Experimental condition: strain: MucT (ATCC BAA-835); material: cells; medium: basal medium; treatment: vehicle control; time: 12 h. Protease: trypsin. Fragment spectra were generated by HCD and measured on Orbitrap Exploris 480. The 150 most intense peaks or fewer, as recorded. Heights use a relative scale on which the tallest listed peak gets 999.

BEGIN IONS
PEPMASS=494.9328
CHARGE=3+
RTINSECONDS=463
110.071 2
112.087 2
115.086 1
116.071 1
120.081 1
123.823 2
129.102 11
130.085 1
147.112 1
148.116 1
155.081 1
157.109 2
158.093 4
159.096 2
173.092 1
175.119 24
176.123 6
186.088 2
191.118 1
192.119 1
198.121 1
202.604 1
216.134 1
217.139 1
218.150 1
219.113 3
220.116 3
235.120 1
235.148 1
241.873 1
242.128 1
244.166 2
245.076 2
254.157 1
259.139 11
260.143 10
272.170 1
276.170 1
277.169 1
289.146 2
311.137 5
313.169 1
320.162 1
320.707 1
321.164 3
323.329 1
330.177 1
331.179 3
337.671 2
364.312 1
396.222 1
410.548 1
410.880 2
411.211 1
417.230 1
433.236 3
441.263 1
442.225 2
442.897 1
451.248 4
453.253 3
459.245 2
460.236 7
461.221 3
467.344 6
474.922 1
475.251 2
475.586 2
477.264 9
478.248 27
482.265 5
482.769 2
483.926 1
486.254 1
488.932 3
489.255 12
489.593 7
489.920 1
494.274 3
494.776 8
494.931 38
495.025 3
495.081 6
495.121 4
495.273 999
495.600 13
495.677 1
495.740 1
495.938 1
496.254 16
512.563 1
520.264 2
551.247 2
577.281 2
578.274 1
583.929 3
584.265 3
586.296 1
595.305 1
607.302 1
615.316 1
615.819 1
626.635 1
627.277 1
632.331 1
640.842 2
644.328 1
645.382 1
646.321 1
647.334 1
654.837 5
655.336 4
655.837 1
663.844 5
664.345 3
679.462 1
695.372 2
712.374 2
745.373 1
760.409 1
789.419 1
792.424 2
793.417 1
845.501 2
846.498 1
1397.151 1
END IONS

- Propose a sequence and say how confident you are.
  RPHEGPPPRFHR
Reliability: 0.99

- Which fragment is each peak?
  - 494.931: precursor³⁺
- 175.119: y1
- 489.255: precursor-NH3³⁺
- 489.593: precursor-NH3³⁺ iso1
- 176.123: y1 iso1
- 482.265: y8²⁺
- 663.844: y11²⁺
- 654.837: b11²⁺
- 158.093: y1-NH3
- 655.336: b11²⁺ iso1
- 488.932: precursor-H2O³⁺
- 664.345: y11²⁺ iso1
- 482.769: y8²⁺ iso1
- 337.671: b6²⁺
- 157.109: y1-H2O
- 520.264: b4
- 577.281: b5
- 110.071: H immonium
- 792.424: y6-NH3
- 289.146: b5²⁺
- 695.372: y5-NH3
- 459.245: y3
- 112.087: R-NH3 immonium
- 655.837: b11²⁺ iso2
- 615.316: y10²⁺
- 442.897: y11³⁺
- 410.548: y10³⁺
- 120.081: F immonium
- 615.819: y10²⁺ iso1
- 254.157: b2
- 646.321: b11-NH3²⁺